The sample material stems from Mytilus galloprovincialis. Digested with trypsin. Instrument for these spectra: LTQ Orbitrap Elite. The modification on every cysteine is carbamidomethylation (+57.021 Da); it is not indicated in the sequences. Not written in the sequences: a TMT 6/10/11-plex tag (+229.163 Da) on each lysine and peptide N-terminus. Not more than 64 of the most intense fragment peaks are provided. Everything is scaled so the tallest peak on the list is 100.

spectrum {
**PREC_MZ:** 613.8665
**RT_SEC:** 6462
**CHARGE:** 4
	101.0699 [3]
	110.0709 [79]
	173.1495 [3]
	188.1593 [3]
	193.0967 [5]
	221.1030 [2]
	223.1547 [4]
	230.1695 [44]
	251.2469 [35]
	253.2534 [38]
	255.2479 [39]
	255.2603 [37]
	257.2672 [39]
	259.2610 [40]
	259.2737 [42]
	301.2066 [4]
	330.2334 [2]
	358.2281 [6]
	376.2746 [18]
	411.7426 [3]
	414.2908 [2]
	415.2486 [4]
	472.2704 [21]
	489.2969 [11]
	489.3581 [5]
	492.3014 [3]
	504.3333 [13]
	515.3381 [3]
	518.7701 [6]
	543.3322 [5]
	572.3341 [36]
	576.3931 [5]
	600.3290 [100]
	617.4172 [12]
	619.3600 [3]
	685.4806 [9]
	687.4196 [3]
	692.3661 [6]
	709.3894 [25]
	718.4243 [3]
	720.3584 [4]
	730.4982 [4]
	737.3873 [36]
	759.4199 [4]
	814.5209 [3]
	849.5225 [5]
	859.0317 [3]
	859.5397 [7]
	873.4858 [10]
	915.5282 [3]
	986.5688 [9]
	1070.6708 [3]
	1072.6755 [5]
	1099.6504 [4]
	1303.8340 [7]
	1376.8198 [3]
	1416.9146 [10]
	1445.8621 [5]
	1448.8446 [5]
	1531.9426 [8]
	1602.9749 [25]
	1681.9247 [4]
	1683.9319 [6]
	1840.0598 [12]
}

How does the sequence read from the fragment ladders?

Precursor m/z 613.8665, charge 4+, neutral mass 2451.437 Da.

y series, read from the C-terminus, starting from water plus a proton (19.018):
y1 376.2746: +357.2568 = K(+229.16)
y2 504.3333: +128.0587 = Q
y3 617.4172: +113.0839 = L/I
y4 730.4982: +113.0810 = L/I
y5 859.5397: +129.0415 = E
y7 1303.8340: +444.2943 = a gap, perhaps K(+229.16) + S
y8 1416.9146: +113.0806 = L/I
y9 1531.9426: +115.0280 = D
y10 1602.9749: +71.0323 = A
From the end of the y ladder to the whole peptide (MH+): 849.47 = a gap of unknown composition

b series, N-terminal residue first, counted from a proton (1.007):
b1 358.2281: +357.2208 = Q with the terminal +229.16
b2 415.2486: +57.0205 = G
b3 472.2704: +57.0218 = G
b4 600.3290: +128.0586 = Q
b5 737.3873: +137.0583 = H

Between the cleavages of b 737.3873 and y 1602.9749, by the precursor mass: 113.09 = L/I

Putting the steps together: QGGQHLADL[gap 444.2943]ELLQK. This is not a full sequence. L stands for leucine or isoleucine, which have the same mass.

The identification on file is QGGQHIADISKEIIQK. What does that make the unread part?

444.2943 = SK[TMT6plex] (calculated 444.290)
Peptide mass: 2451.442 Da (calculated).

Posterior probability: 99%
Labelled peaks: 600.3290 (b4); 110.0709 (immonium H); 230.1695 (whole tag); 572.3341 (a4); 737.3873 (b5); 709.3894 (a5); 1602.9749 (y10); 472.2704 (b3); 376.2746 (y1); 504.3333 (y2); 617.4172 (y3); 1416.9146 (y8); 1531.9426 (y9); 1303.8340 (y7); 859.5397 (y5); 518.7701 (b8^2+); 358.2281 (b1); 849.5225 (y11-18^2+); 730.4982 (y4); 415.2486 (b2); 720.3584 (b5-17); 687.4196 (int. ISKE); 101.0699 (immonium Q); 330.2334 (a1)